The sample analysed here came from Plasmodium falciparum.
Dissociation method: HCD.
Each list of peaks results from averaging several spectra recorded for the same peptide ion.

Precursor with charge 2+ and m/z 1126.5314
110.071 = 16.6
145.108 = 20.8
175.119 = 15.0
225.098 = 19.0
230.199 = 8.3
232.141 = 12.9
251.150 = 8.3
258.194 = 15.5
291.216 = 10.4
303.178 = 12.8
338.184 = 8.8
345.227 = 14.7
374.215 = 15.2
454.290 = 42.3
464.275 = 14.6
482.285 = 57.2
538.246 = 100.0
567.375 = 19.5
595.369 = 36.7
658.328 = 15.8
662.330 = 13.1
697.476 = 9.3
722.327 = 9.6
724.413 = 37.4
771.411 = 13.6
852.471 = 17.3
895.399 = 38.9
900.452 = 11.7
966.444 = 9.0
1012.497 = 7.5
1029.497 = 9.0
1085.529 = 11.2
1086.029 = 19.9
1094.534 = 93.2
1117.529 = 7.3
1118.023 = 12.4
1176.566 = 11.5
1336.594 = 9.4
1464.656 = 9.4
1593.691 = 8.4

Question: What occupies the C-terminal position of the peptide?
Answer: Arginine [R].

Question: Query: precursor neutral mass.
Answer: Applying (m/z − 1.00728) × 2 yields 2251.048 Da.

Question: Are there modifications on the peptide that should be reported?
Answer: Yes. Reportable: an iTRAQ 4-plex tag on the N-terminus, carbamidomethylation on C7 and oxidation on M14.

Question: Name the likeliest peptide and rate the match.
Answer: [iTRAQ4plex]-ISHLEQC[Carbamidomethyl]FEELSNM[Oxidation]AAGR
Certainty: 0.99

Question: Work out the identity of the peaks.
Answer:
m/z 538.246: y10-H2O 2+
m/z 1094.534: precursor-CH4SO 2+
m/z 482.285: b3
m/z 454.290: a3
m/z 724.413: b5
m/z 595.369: b4
m/z 145.108: tag ion
m/z 567.375: a4
m/z 225.098: int. SH
m/z 852.471: b6
m/z 110.071: immonium H
m/z 658.328: y7-CH4SO
m/z 258.194: b1
m/z 374.215: y4
m/z 175.119: y1
m/z 345.227: b2
m/z 464.275: b3-H2O
m/z 771.411: y8-CH4SO
m/z 232.141: y2
m/z 303.178: y3
m/z 1118.023: precursor-NH3 2+
m/z 900.452: y9-CH4SO
m/z 1176.566: y11-CH4SO
m/z 722.327: y7
m/z 1336.594: y12-CH4SO
m/z 1464.656: y13-CH4SO
m/z 966.444: b15-H2O 2+
m/z 1029.497: y10-CH4SO
m/z 338.184: int. SHL
m/z 1593.691: y14-CH4SO
m/z 230.199: a1
m/z 251.150: int. HL
m/z 1012.497: b7
m/z 1117.529: precursor-H2O 2+

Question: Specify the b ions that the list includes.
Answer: b1, b2, b3, b4, b5, b6 and b7.